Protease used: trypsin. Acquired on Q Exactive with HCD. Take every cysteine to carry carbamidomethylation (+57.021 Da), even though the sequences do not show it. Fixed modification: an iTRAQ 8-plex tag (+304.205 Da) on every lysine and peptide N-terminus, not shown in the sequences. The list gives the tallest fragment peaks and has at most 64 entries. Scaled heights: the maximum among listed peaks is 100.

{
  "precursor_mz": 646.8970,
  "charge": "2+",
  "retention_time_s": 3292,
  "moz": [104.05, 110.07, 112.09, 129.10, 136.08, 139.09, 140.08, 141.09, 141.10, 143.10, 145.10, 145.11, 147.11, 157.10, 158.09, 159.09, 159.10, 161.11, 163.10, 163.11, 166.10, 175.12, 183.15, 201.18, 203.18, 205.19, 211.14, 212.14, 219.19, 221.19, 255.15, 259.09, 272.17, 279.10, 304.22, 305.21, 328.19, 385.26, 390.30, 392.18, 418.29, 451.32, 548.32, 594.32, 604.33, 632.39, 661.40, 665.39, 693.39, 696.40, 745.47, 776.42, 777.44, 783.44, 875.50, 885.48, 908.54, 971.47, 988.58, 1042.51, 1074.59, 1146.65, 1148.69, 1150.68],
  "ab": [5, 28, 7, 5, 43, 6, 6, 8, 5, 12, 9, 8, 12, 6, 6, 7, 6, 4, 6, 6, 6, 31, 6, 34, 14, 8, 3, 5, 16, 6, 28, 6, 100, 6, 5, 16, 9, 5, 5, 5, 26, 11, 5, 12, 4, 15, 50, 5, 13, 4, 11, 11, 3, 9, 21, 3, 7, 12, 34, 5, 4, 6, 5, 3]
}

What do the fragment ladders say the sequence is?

Precursor m/z 646.8970 at 2+ works out to 1291.779 Da neutral mass.

y ions: C-terminus first, starting mass water plus a proton (19.018):
y1 175.12: +156.10 = R
y2 272.17: +97.05 = P
y3 385.26: +113.09 = L/I
y4 548.32: +163.06 = Y
y5 661.40: +113.08 = L/I
y6 776.42: +115.02 = D
y7 875.50: +99.08 = V
Delta mass, final y ion to intact peptide (MH+): 417.29 = L/I with the terminal +304.21

b series | from N-terminus | start H+ (1.007):
b1 418.29: +417.28 = L/I with the terminal +304.21
b3 632.39: +214.10 = tentatively D + V, order unknown
b4 745.47: +113.08 = L/I
b5 908.54: +163.07 = Y
Difference between MH+ less water and the last b ion: 366.24 = residues not identified by this step

The match is the peptide IVDLYIPR. Its calculated mass is 1291.781 Da. These steps cannot tell L from I.

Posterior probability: 0.99
Labelled peaks: [(272.17, "y2"), (661.40, "y5"), (136.08, "imm. Y"), (175.12, "y1"), (255.15, "y2-NH3"), (418.29, "b1"), (875.50, "y7"), (632.39, "b3"), (745.47, "b4"), (776.42, "y6"), (328.19, "internal-VDL"), (112.09, "imm. R-NH3"), (908.54, "b5"), (158.09, "y1-NH3"), (183.15, "internal-IP-CO"), (548.32, "y4"), (392.18, "internal-DLY"), (385.26, "y3"), (390.30, "a1"), (211.14, "internal-IP")]